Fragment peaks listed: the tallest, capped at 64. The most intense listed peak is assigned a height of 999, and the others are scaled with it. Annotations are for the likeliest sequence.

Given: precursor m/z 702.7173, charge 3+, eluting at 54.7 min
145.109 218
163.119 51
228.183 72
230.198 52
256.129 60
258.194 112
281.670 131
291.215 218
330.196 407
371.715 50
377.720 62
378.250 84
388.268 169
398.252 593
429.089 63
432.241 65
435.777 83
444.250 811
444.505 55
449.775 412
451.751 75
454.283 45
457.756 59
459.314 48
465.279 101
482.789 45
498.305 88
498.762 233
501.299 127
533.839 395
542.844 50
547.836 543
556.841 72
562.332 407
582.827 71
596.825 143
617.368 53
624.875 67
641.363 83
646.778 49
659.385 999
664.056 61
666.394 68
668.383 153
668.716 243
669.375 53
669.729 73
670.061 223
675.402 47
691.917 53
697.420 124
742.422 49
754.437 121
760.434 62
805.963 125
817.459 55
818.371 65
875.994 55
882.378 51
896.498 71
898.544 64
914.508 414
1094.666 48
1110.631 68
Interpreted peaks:
659.385 y5
398.252 b3-H3PO4
547.836 b8-H3PO4(2+)
914.508 y8
449.775 b6-H3PO4(2+)
562.332 y4
330.196 y5(2+)
498.762 b6(2+)
670.061 precursor-H3PO4(3+)
291.215 y1
145.109 tag ion
596.825 b8(2+)
281.670 y4(2+)
501.299 int PMK(itraq4)
805.963 y13(2+)
697.420 int PMK(itraq4)PV
258.194 b1
465.279 y3
498.305 b7-H3PO4(2+)
378.250 y2
896.498 y8-H2O
1110.631 y10
624.875 b10-H3PO4(2+)
898.544 b6-H3PO4
760.434 y6
256.129 int PGT
457.756 y8(2+)
817.459 y7
875.994 y15-H3PO4(2+)
691.917 y11(2+)
230.198 a1
371.715 y6-H2O(2+)
742.422 y6-H2O
1094.666 b8-H3PO4
675.402 b11-H3PO4(2+)
Putative IDs:
  (itraq4)-LAS(ph)PMK(itraq4)PVPGTPPSSK(itraq4) (confident, 99%)
Modifications: an iTRAQ 4-plex tag on the N-terminus, phosphorylation on S3, an iTRAQ 4-plex tag on K6 and an iTRAQ 4-plex tag on K16
Molecular formula: C83[13C]9H157N21[15N]3O27PS
Calculated monoisotopic mass: 2105.1321 Da
Mass error: -1.0 ppm
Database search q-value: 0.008
Taxon: Homo sapiens
Order not shown by the fragments: A2-S3, P4-M5, P7-V8

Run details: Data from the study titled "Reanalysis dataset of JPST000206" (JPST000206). Biological source: Homo sapiens. The proteins were cleaved with trypsin. What were the spectra measured on? LTQ Orbitrap Velos.